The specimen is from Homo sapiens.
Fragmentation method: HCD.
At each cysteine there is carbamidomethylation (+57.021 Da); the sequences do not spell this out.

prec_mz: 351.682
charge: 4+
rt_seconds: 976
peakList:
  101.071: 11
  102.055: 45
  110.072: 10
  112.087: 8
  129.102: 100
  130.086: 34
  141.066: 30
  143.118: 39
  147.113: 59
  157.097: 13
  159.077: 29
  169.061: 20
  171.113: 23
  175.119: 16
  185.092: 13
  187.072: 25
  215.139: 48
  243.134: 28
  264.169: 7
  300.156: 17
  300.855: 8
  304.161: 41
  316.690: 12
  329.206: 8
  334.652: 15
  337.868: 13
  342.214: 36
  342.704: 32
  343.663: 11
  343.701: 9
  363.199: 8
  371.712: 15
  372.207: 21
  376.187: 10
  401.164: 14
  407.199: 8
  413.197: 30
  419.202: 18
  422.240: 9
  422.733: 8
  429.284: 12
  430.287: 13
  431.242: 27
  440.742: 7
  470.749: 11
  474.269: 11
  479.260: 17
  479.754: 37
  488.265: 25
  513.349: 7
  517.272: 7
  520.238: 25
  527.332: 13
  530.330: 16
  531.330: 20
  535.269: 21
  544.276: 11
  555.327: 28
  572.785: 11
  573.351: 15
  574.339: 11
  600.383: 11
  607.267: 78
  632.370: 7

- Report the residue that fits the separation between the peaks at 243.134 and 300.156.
  The difference is 57.022, which corresponds to glycine (G), residue mass 57.021.

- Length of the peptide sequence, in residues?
  12 residues.

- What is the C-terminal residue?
  Lysine, K.

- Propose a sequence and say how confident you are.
  1. LEGENTQDKNKK - 90%

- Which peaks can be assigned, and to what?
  {"y1": 147.11, "y5": 632.37, "y5²⁺": 316.69, "y7²⁺": 431.24, "y8²⁺": 488.27, "b2": 243.13, "b3": 300.16, "y1-H2O": 129.10, "y1-NH3": 130.09, "y6-H2O²⁺": 371.71, "y6-NH3²⁺": 372.21, "y7-H2O²⁺": 422.24, "y7-NH3²⁺": 422.73, "y8-H2O²⁺": 479.26, "y8-NH3²⁺": 479.75, "y9-NH3²⁺": 544.28, "y10-NH3²⁺": 572.79, "a2": 215.14, "imm(Q)": 101.07, "imm(E)": 102.06}

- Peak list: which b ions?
  b2 and b3.

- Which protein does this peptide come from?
  Staphylococcal nuclease domain-containing protein 1 (SND1, Q7KZF4), residues 378 to 389.

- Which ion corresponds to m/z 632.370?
  m/z 632.370 is assigned as y5, that is, the last 5 residues (DKNKK), charge 1+.

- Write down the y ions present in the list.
  y1, y5, y7 and y8.